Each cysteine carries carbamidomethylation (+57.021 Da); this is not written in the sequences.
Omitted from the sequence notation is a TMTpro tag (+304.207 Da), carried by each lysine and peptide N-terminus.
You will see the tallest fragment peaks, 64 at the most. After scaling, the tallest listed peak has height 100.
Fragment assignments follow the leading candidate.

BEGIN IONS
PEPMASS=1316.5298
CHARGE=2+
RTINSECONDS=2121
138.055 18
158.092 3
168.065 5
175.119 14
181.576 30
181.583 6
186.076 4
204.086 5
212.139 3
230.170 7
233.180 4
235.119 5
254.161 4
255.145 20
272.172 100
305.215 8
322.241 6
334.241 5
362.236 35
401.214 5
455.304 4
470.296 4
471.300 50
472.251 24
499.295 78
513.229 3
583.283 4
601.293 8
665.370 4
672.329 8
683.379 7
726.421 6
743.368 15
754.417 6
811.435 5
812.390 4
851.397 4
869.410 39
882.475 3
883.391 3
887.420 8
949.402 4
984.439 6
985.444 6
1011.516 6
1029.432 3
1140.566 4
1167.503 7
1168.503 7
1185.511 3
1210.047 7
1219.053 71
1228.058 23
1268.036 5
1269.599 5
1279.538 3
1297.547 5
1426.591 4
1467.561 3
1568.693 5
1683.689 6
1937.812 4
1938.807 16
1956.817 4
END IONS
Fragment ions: [(175.119, "y1"), (272.172, "y2"), (401.214, "y3"), (472.251, "y4"), (601.293, "y5"), (672.329, "y6"), (743.368, "y7"), (362.236, "b1"), (499.295, "b2"), (683.379, "b4"), (754.417, "b5"), (811.435, "b6"), (882.475, "b7"), (1011.516, "b8"), (1140.566, "b9"), (1269.599, "b10"), (158.092, "y1-NH3"), (254.161, "y2-H2O"), (255.145, "y2-NH3"), (583.283, "y5-H2O"), (812.390, "y8-H3PO4"), (869.410, "y9-H3PO4"), (984.439, "y10-H3PO4"), (665.370, "b4-H2O"), (334.241, "a1"), (471.300, "a2"), (726.421, "a5"), (235.119, "HP internal"), (513.229, "PSAGAE internal"), (305.215, "intact tag"), (985.444, "y10-H3PO4 13C")]
Candidate: GHPSAGAEEEGGS(+79.97)DGS(+79.97)AAEAEPR, very strong, 99%
Mods: phosphorylation on S13 and phosphorylation on S16
Elemental formula: C93[13C]7H157N29[15N]2O48P2
Monoisotopic mass: 2631.0448 Da
Share of listed intensity explained: 63%
Bonds covered: 16 of 22
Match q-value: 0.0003
Protein: Eukaryotic translation initiation factor 3 subunit B (Eif3b, Q8JZQ9)
Position in protein: 108-130
Neutral mass: 2631.045 Da

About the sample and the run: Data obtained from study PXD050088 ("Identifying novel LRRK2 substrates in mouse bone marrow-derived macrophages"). The material is from Mus musculus. Experimental condition: material: bone marrow-derived macrophages. Enzymatic digestion was performed using trypsin. Data were collected with HCD fragmentation on Orbitrap Eclipse.